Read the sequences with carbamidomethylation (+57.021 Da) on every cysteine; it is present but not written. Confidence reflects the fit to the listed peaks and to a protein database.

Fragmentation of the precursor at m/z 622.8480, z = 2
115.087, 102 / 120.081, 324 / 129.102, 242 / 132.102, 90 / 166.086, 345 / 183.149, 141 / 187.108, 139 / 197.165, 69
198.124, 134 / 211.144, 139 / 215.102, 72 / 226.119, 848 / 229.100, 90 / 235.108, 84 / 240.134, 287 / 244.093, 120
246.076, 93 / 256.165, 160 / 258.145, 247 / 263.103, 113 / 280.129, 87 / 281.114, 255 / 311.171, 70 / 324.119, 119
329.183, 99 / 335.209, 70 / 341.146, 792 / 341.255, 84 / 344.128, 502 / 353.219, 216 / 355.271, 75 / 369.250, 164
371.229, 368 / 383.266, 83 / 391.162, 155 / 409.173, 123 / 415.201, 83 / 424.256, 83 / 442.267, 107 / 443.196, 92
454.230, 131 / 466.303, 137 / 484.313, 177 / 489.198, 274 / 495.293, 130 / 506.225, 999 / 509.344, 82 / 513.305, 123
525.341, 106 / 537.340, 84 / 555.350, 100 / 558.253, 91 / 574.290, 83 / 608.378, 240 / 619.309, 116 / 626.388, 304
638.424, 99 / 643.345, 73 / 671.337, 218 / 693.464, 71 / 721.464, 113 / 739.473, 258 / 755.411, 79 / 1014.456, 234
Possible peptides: {"EKIIAALPQDF": "99%"}
Modifications: none
Theoretical neutral mass: 1243.6812 Da
Precursor error: +0.2 ppm
Protein: Nuclear cap-binding protein subunit 1 (ncbp-1, O01763)
Neutral mass: 1243.681 Da
Peak labels: 166.09 y1, 281.11 y2, 409.17 y3, 506.23 y4, 619.31 y5, 258.15 b2, 371.23 b3, 484.31 b4, 555.35 b5, 626.39 b6, 739.47 b7, 263.10 y2-18, 391.16 y3-18, 489.20 y4-17, 240.13 b2-18, 353.22 b3-18, 466.30 b4-18, 537.34 b5-18, 608.38 b6-18, 721.46 b7-18, 183.15 int LP-28, 198.12 int PQ-28, 211.14 int LP, 226.12 int PQ, 244.09 int QD, 256.17 int IAA, 341.15 int PQD, 355.27 int KII, 369.25 int IIAA, 454.23 int LPQD, 120.08 F immonium

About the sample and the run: Origin (species): Caenorhabditis elegans. Sample conditions: strain: syp-4::ha(ie29); gfp::cosa-1(meIs8); genotype: HA-tagged SYP-4, GFP-tagged COSA-1; material: meiotic nuclei from germline; time: young adult (48 hours after L1); medium: peptone-enriched nematode growth medium with E. coli OP50; treatment: bait: anti-HA antibody (SYP-4::HA); extract: anti-HA immunoprecipitation, in-gel digestion. Protease: chymotrypsin.